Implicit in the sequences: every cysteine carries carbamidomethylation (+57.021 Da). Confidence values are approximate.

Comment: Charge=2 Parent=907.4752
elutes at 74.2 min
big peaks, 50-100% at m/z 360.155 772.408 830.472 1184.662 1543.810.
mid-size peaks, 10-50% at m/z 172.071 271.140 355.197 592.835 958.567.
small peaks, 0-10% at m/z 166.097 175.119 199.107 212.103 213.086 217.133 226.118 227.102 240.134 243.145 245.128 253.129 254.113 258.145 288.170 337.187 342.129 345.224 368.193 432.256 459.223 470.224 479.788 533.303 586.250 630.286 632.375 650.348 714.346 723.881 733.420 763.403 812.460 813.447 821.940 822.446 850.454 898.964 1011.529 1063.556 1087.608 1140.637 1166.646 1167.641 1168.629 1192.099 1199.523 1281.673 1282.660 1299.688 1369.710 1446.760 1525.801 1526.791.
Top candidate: NGVPFDPEKPTVTSGIR 99%
Theoretical neutral mass: 1812.9370 Da; Precursor error: -0.6 ppm; Share of listed intensity explained: 97%; From protein: Serine hydroxymethyltransferase (glyA1, Q5LPA8); Species: Ruegeria pomeroyi; Neutral mass: 1812.936 Da
Matched peaks: y11 = 1184.662, y14++ = 772.408, y8 = 830.472, PFD internal = 360.155, y14 = 1543.810, b2 = 172.071, b3 = 271.140, y11++ = 592.835, y9 = 958.567, PEK internal = 355.197, y12++ = 650.348, y12 = 1299.688, PF-CO internal = 217.133, b3-NH3 = 254.113, PE internal = 227.102, PFDPEK internal = 714.346, a3 = 243.145, y1 = 175.119, y13 = 1446.760, PFDPE internal = 586.250, precursor-NH3++ = 898.964, PF internal = 245.128, y5 = 533.303, DPE internal = 342.129, y9++ = 479.788, y10 = 1087.608, b3-H2O = 253.129, y11-NH3 = 1167.641, EK-H2O internal = 240.134, DPEK internal = 470.224, y14-H2O++ = 763.403, y13++ = 723.881, y15++ 13C = 822.446, PT internal = 199.107, y15++ = 821.940, y11-H2O = 1166.646, y14-NH3 = 1526.791, y4 = 432.256, y7 = 733.420, y8-NH3 = 813.447, y16++ = 850.454, y14-H2O = 1525.801, y6 = 632.375, b6 = 630.286, y12-NH3 = 1282.660, y3 = 345.224, VPFD internal = 459.223, PEK-H2O internal = 337.187, b4 = 368.193, y8-H2O = 812.460, DP internal = 213.086, EK internal = 258.145

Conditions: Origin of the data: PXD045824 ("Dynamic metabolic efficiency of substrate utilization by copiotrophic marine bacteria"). Organisms in this study: Alteromonas macleodii and Ruegeria pomeroyi DSS-3. Sample conditions: strain: DSS-3; material: cells; medium: glucose + acetate. Enzyme: trypsin. The measurements were made on Orbitrap Fusion.